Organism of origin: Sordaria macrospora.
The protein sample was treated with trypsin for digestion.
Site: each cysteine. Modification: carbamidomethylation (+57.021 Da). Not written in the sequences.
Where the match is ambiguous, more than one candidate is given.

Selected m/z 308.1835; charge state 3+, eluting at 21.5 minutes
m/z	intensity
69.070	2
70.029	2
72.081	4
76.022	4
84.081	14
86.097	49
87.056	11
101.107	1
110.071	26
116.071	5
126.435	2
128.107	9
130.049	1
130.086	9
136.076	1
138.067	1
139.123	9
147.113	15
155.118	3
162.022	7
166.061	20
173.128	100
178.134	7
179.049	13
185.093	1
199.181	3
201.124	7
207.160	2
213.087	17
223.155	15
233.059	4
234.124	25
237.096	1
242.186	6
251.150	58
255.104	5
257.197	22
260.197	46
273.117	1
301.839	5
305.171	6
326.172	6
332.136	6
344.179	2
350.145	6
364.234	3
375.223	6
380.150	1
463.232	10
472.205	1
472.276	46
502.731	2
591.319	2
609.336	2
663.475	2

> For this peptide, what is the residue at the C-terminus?
Lysine, symbol K.

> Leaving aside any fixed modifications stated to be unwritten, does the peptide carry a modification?
No, there is none to report.

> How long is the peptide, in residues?
Residues: 8.

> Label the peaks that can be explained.
y1 +K at 147.113 | y2 +L at 260.197 | y3 +D at 375.223 | y4 +P at 472.276 | y5 +H at 609.336 | y5 2+ at 305.171 | b2 +SI at 201.124 | y1-NH3 at 130.086 | y2-H2O at 242.186 | y5-H2O at 591.319 | a2 at 173.128 | int(PD-CO) at 185.093 | int(PD) at 213.087 | int(LH-CO) at 223.155 | int(LH) at 251.150 | int(PDL) at 326.172 | int(HPD) at 350.145 | int(ILH) at 364.234 | int(LHPD) at 463.232 | K-NH3 immonium at 84.081 | L/I immonium at 86.097 | K immonium at 101.107 | H immonium at 110.071

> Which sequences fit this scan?
SILHPDLK 0.99